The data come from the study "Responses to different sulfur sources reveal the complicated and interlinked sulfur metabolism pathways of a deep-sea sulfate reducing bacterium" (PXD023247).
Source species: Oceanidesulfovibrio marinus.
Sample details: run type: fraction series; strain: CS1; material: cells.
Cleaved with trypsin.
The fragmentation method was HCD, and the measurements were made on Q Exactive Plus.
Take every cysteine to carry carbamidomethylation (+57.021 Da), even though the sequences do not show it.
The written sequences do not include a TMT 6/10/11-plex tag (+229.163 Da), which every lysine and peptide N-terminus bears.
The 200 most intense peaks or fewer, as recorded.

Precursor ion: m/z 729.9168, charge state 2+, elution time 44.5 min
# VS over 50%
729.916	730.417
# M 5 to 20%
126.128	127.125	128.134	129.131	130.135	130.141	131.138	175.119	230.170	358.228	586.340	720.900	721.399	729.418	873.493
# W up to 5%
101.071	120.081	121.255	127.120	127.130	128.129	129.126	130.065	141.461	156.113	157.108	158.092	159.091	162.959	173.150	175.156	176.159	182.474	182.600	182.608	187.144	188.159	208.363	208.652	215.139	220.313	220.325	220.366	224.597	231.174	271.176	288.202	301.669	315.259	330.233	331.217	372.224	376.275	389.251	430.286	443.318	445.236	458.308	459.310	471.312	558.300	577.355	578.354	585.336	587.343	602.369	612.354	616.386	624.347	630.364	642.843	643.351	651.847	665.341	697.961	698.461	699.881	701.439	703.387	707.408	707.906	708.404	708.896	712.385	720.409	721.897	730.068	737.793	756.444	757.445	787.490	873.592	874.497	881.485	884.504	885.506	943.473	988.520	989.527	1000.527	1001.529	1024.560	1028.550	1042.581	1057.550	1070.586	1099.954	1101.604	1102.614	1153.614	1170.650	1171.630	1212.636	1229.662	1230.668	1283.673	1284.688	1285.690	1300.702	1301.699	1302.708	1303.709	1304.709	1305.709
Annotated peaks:
101.071: imm Q
126.128: reporter
127.120: reporter
127.125: reporter
127.130: reporter
128.129: reporter
128.134: reporter
129.126: reporter
129.131: reporter
130.135: reporter
130.141: reporter
131.138: reporter
157.108: y1-H2O
158.092: y1-NH3
159.091: imm W
175.119: y1
187.144: int TL-CO
215.139: int TL
230.170: tag ion
231.174: tag ion M+1
271.176: y2-NH3
288.202: y2
330.233: a1
358.228: b1
372.224: y3-NH3
389.251: y3
443.318: a2
471.312: b2
558.300: y4-NH3
586.340: b3
587.343: b3 M+1
703.387: y5
721.399: precursor-NH3^2
721.897: precursor-NH3^2 M+1
729.916: precursor^2
730.417: precursor^2 M+1
756.444: b5
757.445: b5 M+1
873.493: y7
874.497: y7 M+1
884.504: b6
885.506: b6 M+1
988.520: y8
989.527: y8 M+1
1042.581: a7
1070.586: b7
1101.604: y9
1102.614: y9 M+1
1153.614: b8-H2O
1171.630: b8
First choice: QLDGLQWTLR [0.99]
Modifications: only the fixed ones
Monoisotopic mass: 1457.8194 Da
Precursor mass error: -0.2 ppm
Share of listed intensity explained: 74%
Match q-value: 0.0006
Protein match: Phenylacetate-coenzyme A ligase (DQK91_03350, A0A6P1ZJE3)
Position in protein: 20-29
Taxon: Oceanidesulfovibrio marinus